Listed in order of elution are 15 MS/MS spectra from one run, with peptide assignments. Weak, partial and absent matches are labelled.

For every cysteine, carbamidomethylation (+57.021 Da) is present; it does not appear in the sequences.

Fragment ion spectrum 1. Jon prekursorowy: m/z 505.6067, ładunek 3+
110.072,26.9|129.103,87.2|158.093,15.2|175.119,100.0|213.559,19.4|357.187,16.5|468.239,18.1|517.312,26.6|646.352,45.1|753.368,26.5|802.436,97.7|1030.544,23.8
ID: RRGDIDGVEQLTR, probability 90%
Calculated mass: 1513.7961 Da
Mass error: +1.4 ppm
Peak assignments:
158.09  y1-NH3
175.12  y1
357.19  b6++
468.24  b4-NH3
517.31  y4
646.35  y5
753.37  b7-NH3
802.44  y7
1030.54  y9

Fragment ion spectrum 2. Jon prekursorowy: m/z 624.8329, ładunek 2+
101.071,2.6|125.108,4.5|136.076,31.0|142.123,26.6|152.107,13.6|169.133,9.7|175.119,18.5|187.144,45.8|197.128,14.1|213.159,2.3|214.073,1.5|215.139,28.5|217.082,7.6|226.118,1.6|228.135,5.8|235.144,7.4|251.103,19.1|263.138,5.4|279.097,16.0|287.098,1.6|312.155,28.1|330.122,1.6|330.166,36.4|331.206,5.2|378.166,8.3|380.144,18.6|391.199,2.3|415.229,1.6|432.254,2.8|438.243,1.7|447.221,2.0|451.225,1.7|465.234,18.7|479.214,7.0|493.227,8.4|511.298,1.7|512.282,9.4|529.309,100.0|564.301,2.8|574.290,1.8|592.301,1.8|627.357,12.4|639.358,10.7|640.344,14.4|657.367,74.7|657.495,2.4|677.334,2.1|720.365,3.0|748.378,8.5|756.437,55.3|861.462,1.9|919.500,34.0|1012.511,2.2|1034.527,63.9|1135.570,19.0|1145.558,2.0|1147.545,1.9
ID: LTDYVQPTGVR, probability 99%
Calculated mass: 1247.6510 Da
Mass error: +0.2 ppm
Peak assignments:
101.07  immonium Q
136.08  immonium Y
175.12  y1
187.14  a2
197.13  b2-H2O
215.14  b2
217.08  internal TD
226.12  internal QP
228.14  internal VQ
235.14  internal YV-CO
251.10  internal DY-CO
263.14  internal YV
279.10  internal DY
312.16  b3-H2O
330.17  b3
331.21  y3
378.17  internal DYV
380.14  internal TDY
391.20  internal YVQ
415.23  y4-NH3
432.25  y4
465.23  a4
479.21  internal TDYV
493.23  b4
511.30  y5-H2O
512.28  y5-NH3
529.31  y5
564.30  a5
574.29  b5-H2O
592.30  b5
639.36  y6-H2O
640.34  y6-NH3
657.37  y6
756.44  y7
919.50  y8
1034.53  y9
1135.57  y10

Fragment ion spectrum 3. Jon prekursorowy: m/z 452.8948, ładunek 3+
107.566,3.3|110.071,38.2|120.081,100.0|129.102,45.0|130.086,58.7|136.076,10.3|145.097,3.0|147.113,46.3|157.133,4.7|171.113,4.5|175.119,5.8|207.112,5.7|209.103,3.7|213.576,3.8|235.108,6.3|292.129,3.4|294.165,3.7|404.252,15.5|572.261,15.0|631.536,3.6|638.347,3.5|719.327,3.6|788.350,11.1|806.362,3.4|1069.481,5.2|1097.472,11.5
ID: HRYDFSFSGLK, probability 99%
Calculated mass: 1355.6622 Da
Mass error: +0.2 ppm
Peak assignments:
110.07  immonium H
120.08  immonium F
129.10  y1-H2O
130.09  y1-NH3
136.08  immonium Y
147.11  y1
171.11  internal GL
207.11  internal FS-CO
235.11  internal FS
292.13  internal FSG
294.17  b2
404.25  y4
572.26  b4
638.35  y6
719.33  b5
788.35  b6-H2O
806.36  b6
1069.48  a9
1097.47  b9

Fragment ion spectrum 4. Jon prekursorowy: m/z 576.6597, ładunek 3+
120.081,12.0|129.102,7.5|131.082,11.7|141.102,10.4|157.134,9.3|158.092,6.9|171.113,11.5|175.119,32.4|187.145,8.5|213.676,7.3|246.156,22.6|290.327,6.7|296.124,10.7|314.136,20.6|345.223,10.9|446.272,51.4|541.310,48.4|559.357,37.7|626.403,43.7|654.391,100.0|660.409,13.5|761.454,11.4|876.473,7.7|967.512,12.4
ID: LREAALPTDTTITIGR, probability 99%
Calculated mass: 1726.9577 Da
Mass error: -0.3 ppm
Peak assignments:
158.09  y1-NH3
171.11  internal IG
175.12  y1
296.12  internal PTD-H2O
314.14  internal PTD
345.22  y3
446.27  y4
541.31  b5
559.36  y5
626.40  a6
654.39  b6
660.41  y6
761.45  y7
876.47  y8
967.51  b9

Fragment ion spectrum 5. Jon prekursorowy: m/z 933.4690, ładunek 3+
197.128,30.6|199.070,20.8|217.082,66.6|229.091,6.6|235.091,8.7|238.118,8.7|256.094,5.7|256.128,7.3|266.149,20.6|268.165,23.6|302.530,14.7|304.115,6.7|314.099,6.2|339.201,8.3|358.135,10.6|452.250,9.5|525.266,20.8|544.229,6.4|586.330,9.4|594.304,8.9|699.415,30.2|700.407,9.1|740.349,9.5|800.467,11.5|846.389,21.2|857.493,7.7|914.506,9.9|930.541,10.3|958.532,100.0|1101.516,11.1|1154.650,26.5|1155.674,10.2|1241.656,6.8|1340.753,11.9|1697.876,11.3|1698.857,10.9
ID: RVSTAALTGTPVSVNNEPSAPVAAADSES, probability 90%
Calculated mass: 2797.3730 Da
Mass error: +4.3 ppm
Peak assignments:
197.13  internal PV
217.08  y2-H2O
229.09  internal NN
235.09  y2
238.12  internal GTP-H2O
256.13  internal GTP
268.17  internal APV
304.12  y3-H2O
339.20  internal APVA
358.14  internal NNE
452.25  internal PSAPV
525.27  internal PVAAAD
586.33  b6
699.42  b7
800.47  b8
846.39  y9
857.49  b9
930.54  a10
958.53  b10
1101.52  y12
1154.65  b12
1340.75  b14
1697.88  b17

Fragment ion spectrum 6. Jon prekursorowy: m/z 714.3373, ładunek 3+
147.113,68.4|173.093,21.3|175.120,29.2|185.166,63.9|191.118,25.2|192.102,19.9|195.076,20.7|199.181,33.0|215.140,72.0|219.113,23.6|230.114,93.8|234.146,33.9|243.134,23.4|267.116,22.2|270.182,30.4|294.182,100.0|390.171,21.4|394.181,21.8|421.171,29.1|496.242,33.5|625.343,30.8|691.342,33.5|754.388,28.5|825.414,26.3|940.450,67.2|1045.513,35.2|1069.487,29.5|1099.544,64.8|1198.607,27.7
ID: LEM[Oxidation]FVYTTAEDAEAEHLR, probability 90%
Calculated mass: 2139.9783 Da
Mass error: +5.5 ppm
Peak assignments:
175.12  y1
215.14  a2
243.13  b2
390.17  b3
394.18  internal M[Oxidation]FV
625.34  y5
754.39  y6
825.41  y7
940.45  y8
1069.49  y9

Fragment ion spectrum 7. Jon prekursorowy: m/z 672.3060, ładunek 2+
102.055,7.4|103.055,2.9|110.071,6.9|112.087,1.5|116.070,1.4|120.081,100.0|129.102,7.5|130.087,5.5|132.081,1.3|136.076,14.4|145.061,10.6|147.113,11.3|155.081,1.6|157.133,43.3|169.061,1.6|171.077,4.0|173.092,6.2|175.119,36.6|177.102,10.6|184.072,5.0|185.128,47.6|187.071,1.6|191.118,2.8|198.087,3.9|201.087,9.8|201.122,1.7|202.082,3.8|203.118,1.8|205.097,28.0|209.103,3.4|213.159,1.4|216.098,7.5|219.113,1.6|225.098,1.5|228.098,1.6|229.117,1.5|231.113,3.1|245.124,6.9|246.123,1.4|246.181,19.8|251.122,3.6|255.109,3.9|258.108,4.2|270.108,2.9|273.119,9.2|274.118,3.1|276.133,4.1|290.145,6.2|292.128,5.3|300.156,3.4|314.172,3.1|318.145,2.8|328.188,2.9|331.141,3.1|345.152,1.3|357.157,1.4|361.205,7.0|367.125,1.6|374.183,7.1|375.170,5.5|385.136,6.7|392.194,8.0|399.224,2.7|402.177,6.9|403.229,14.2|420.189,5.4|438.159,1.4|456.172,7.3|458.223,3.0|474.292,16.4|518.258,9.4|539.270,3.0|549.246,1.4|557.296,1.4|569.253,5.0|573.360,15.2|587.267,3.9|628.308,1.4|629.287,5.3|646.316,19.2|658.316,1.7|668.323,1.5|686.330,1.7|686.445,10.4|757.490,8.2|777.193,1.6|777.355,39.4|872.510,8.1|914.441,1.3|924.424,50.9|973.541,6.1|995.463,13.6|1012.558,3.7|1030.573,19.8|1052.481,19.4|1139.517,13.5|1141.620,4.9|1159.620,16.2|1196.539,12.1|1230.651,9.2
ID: FGSGAFMQDIDR, probability 99%
Calculated mass: 1342.5976 Da
Mass error: -0.1 ppm
Peak assignments:
112.09  immonium R-NH3
120.08  immonium F
145.06  internal GS
175.12  y1
177.10  a2
184.07  internal GSG-H2O
191.12  internal AF-CO
198.09  internal SGA-H2O
201.12  internal DI-CO
202.08  internal GSG
205.10  b2
216.10  internal SGA
219.11  internal AF
229.12  internal DI
273.12  y2-NH3
274.12  b3-H2O
276.13  internal GAF
290.15  y2
292.13  b3
331.14  b4-H2O
392.19  a5
402.18  b5-H2O
403.23  y3
420.19  b5
518.26  y4
549.25  b6-H2O
628.31  y5-H2O
629.29  y5-NH3
646.32  y5
777.36  y6
924.42  y7
995.46  y8
1052.48  y9
1139.52  y10
1196.54  y11
Probably co-isolated: IAEGTDALVLDVK, 2+, precursor 672.38. Ions: y1 147.11, b2 185.13, y2 246.18, b3 314.17, y3 361.21, y4 474.29, y5 573.36, b6 587.27, y6 686.45, y8 872.51, y10 1030.57, y11 1159.62, y12 1230.65

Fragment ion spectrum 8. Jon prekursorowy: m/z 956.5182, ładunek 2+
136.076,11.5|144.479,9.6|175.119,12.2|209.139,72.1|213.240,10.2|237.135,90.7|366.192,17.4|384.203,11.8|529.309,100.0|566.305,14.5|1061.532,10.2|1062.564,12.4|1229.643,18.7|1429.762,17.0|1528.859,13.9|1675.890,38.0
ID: HVFVTVTLGNTVDPASVR, probability 90%
Calculated mass: 1911.0214 Da
Mass error: +0.2 ppm
Peak assignments:
175.12  y1
209.14  a2
237.14  b2
366.19  b3-H2O
384.20  b3
529.31  y5
566.31  b5-H2O
1229.64  y12
1429.76  y14
1675.89  y16

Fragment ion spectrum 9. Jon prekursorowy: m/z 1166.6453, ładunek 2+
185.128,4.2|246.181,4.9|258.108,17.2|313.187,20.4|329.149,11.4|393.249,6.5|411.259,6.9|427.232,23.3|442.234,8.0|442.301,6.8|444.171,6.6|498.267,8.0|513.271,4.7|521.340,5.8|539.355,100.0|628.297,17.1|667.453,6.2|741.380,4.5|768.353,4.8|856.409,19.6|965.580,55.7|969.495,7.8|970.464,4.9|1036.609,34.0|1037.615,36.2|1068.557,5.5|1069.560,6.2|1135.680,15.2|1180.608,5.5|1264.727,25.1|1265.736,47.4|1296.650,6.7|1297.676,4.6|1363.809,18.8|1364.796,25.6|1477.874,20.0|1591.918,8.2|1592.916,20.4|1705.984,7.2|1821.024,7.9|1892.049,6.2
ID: LAQEADLDLVEVAPNSKPPVVK, probability 99%
Calculated mass: 2331.2686 Da
Mass error: +3.2 ppm
Peak assignments:
185.13  b2
246.18  y2
258.11  internal QE
313.19  b3
329.15  internal AQE
393.25  internal PPVV
427.23  internal PNSK
442.23  b4
442.30  y4
444.17  internal QEAD
513.27  b5
539.36  y5
628.30  b6
667.45  y6
741.38  b7
856.41  b8
965.58  y9
969.50  b9
1036.61  y10
1037.62  y10 iso1
1068.56  b10
1069.56  b10 iso1
1135.68  y11
1264.73  y12
1296.65  b12
1363.81  y13
1591.92  y15

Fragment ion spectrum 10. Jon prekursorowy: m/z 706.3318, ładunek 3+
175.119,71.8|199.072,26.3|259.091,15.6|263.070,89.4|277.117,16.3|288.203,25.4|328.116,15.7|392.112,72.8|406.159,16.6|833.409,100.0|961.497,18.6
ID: M[Oxidation]DEVIFEEFKGTGNSELR, probability 90%
Calculated mass: 2115.9783 Da
Mass error: -2.2 ppm
Peak assignments:
175.12  y1
199.07  b2-CH4SO
259.09  internal EE
263.07  b2
277.12  internal FE
288.20  y2
328.12  b3-CH4SO
392.11  b3
406.16  internal FEE
833.41  y8
961.50  y9

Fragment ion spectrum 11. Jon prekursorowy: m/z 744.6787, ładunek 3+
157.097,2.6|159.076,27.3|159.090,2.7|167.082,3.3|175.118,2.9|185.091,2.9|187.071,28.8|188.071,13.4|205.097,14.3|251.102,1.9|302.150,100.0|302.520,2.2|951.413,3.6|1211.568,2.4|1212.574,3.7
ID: GEAGDDIHGVFLKDYEPSPW, probability 90%
Calculated mass: 2231.0171 Da
Mass error: -1.3 ppm
Peak assignments:
157.10  internal GV
159.08  a2
159.09  immonium W
167.08  internal PS-H2O
185.09  internal PS
187.07  b2
205.10  y1
302.15  y2
951.41  b10
1211.57  b12

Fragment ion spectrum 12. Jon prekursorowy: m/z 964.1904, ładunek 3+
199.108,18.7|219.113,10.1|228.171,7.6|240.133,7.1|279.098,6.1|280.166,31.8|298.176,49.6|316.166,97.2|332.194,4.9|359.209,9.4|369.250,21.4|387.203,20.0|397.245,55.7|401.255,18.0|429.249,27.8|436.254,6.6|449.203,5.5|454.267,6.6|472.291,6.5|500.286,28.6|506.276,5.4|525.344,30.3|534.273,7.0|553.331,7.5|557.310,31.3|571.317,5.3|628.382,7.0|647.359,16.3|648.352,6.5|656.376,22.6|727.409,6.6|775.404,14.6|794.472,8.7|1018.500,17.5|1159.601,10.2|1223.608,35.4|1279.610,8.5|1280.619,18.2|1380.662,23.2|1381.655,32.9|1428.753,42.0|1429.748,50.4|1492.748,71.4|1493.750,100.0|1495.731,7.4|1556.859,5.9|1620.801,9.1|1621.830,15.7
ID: FAPAFLAGVPTVVKPATPTGYLAEAM[Oxidation]VR, probability 90%
Calculated mass: 2889.5463 Da
Mass error: +1.1 ppm
Peak assignments:
219.11  b2
240.13  internal APA
280.17  internal VPT-H2O
298.18  internal VPT
316.17  b3
359.21  a4
387.20  b4
397.25  internal VPTV
429.25  internal PAFL
500.29  internal PAFLA
506.28  a5
534.27  b5
557.31  internal PAFLAG
647.36  b6
1223.61  y11
1428.75  y14-CH4SO
1429.75  y14-CH4SO iso1
1492.75  y14
1493.75  y14 iso1

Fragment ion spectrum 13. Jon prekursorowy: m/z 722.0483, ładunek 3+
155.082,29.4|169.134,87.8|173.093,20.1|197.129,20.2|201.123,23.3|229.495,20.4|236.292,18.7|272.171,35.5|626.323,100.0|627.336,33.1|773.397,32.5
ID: AEGLDLTPVLEGPVFPAGEPR, probability 60%; or anything else, probability 40%
Peak assignments:
155.08  internal GP
169.13  internal PV-CO
173.09  a2
197.13  internal PV
272.17  y2
626.32  y6
773.40  y7

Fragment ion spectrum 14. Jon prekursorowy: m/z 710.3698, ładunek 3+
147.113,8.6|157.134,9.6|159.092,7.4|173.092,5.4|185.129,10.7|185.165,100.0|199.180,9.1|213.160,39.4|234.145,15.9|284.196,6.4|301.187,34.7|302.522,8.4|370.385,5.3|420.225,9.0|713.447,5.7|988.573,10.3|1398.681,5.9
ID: LVAFTAEHGIDEIAELWSK, probability 90%
Calculated mass: 2128.0841 Da
Mass error: +1.6 ppm
Peak assignments:
147.11  y1
157.13  internal IA-CO
159.09  immonium W
173.09  internal TA
185.13  internal IA
185.17  a2
213.16  b2
234.15  y2
284.20  b3
420.23  y3

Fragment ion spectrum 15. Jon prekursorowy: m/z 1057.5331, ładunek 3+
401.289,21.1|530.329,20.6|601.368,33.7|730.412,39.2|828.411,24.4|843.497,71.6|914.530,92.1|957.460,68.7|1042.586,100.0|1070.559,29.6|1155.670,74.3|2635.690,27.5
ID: LTRNEDVEIEEDESENLIQALEAELLR, probability 90%
Calculated mass: 3169.5626 Da
Mass error: +4.7 ppm
Peak assignments:
401.29  y3
530.33  y4
601.37  y5
730.41  y6
828.41  b7
843.50  y7
914.53  y8
957.46  b8
1042.59  y9
1070.56  b9
1155.67  y10

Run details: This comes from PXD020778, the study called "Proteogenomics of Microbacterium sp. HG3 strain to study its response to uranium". Source organism: Microbacterium sp. The sample: strain: HG3. Digestion enzyme: trypsin. MS/MS acquired on Q Exactive HF.